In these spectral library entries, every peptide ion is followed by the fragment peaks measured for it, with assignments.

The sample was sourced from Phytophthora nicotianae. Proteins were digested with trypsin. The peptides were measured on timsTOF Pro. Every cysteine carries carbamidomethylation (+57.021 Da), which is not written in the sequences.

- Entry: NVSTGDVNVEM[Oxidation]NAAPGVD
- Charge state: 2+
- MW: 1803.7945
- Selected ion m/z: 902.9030
mz	rel. int.	label
369.177	0.03	y4-H2O
387.188	1.00	y4
389.176	0.07
458.228	0.10	y5
459.225	0.02	b5
507.294	0.02
533.207	0.04
630.291	0.04
644.342	0.03
656.282	0.05	b7-NH3
673.313	0.06	b7
675.299	0.03
729.369	0.02
746.343	0.08
751.318	0.03
774.363	0.02
784.289	0.02
787.358	0.12	b8
845.380	0.04
860.465	0.04
869.397	0.06	b9-NH3
871.405	0.03
885.320	0.03
886.422	0.22	b9
893.887	0.04	precursor-H2O++
895.858	0.04
905.907	0.04
919.384	0.07	y9
947.439	0.03
972.414	0.03
1000.417	0.02
1015.476	0.11	b10
1018.434	0.04	y10
1060.561	0.04
1069.500	0.02
1101.480	0.02
1134.507	0.02	a11
1135.510	0.02	a11 13C
1162.496	0.10	b11
1187.533	0.02
1206.510	0.03
1231.532	0.03
1247.456	0.03
1268.518	0.04
1276.554	0.08	b12
1309.637	0.03
1329.577	0.06	b13-H2O
1347.595	0.38	b13
1355.622	0.03
1372.624	0.04
1400.621	0.05	b14-H2O
1401.598	0.16	b14-NH3
1416.708	0.08
1418.626	0.76	b14
1459.653	0.03
1514.673	0.05
1521.686	0.11
1571.672	0.09
1597.761	0.04
1625.749	0.03
1643.814	0.07
1701.798	0.04
1804.802	0.30	precursor
1808.006	0.05
$$$$
Confidence in the match: near certain, 99%

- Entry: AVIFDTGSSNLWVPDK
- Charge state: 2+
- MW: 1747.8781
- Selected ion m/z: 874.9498
mz	rel. int.	label
284.196	0.06	b3
359.194	1.00	y3
431.263	0.07	b4
458.264	0.34	y4
543.842	0.04
546.298	0.07	b5
593.799	0.04	y11-NH3++
644.340	0.22	y5
645.333	0.04
647.345	0.18	b6
676.349	0.03
686.347	0.04	b7-H2O
692.350	0.06
704.365	0.03	b7
715.397	0.03
744.399	0.04
758.417	0.06
783.381	0.03
789.899	0.12	y14++
790.399	0.21	y14++ 13C
791.390	0.06	b8
801.409	0.10
804.405	0.03
818.410	0.03
822.367	0.04
845.413	0.04
848.953	0.04
858.443	0.03
860.427	0.04	b9-H2O
871.459	0.15	y7
876.893	0.03
878.441	0.03	b9
918.432	0.04
935.467	0.05
958.494	0.19	y8
974.457	0.03	b10-H2O
1033.497	0.03
1045.534	0.16	y9
1047.557	0.05
1065.572	0.05
1102.556	0.38	y10
1105.548	0.22	b11
1121.561	0.03
1203.604	0.32	y11
1220.596	0.11
1274.634	0.03
1291.633	0.17	b12
1306.629	0.03
1318.635	0.49	y12
1372.701	0.08	b13-H2O
1390.712	0.38	b13
1403.766	0.07
1447.700	0.06	y13-H2O
1465.707	0.33	y13
1558.898	0.06
1560.774	0.09	y14-H2O
1561.777	0.10	y14-NH3
1578.815	0.04
1712.852	0.08
1730.882	0.33
1733.798	0.08
1746.970	0.14
1748.874	0.64
2210.079	0.04
$$$$
Confidence in the match: near certain, 99%

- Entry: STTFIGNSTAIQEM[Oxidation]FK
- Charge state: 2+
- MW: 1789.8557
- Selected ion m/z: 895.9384
mz	rel. int.	label
374.185	0.01
419.199	0.03	b4-H2O
437.209	0.04	b4
447.255	0.02
514.265	0.01
550.289	0.06	b5
570.257	0.02	y4
607.312	0.02	b6
633.329	0.02
690.358	0.18
698.320	0.09	y5
721.354	0.02	b7
746.274	0.03
751.372	0.01	y13++
764.390	0.02
777.391	0.22
791.350	0.02	b8-NH3
792.271	0.03
796.372	0.02
811.398	0.02	y6
877.365	0.02
877.931	0.01
882.435	0.03	y7
890.478	0.09
900.307	0.01
905.359	0.09
909.409	0.01
945.436	0.01
963.446	0.02	b10-NH3
965.467	0.02	y8-H2O
983.488	0.03	y8
1000.424	0.03
1003.560	0.04
1018.440	0.05
1070.522	0.03	y9
1075.542	0.01	b11-H2O
1087.453	0.01
1105.463	0.06
1178.580	0.01
1184.561	0.02	y10
1186.579	0.01
1224.561	0.03	y11-NH3
1241.582	0.17	y11
1243.589	0.01
1336.684	0.01
1354.686	0.02	y12
1380.569	0.01
1503.712	0.03
1601.775	0.01
1603.782	0.06
1623.800	0.06
1637.786	0.02
1765.811	0.01
1772.830	0.14
1775.805	0.09
1776.808	0.21
1790.861	0.51	precursor
1793.817	0.16
1794.820	1.00
2010.977	0.01
2491.025	0.01
$$$$
Confidence in the match: near certain, 99%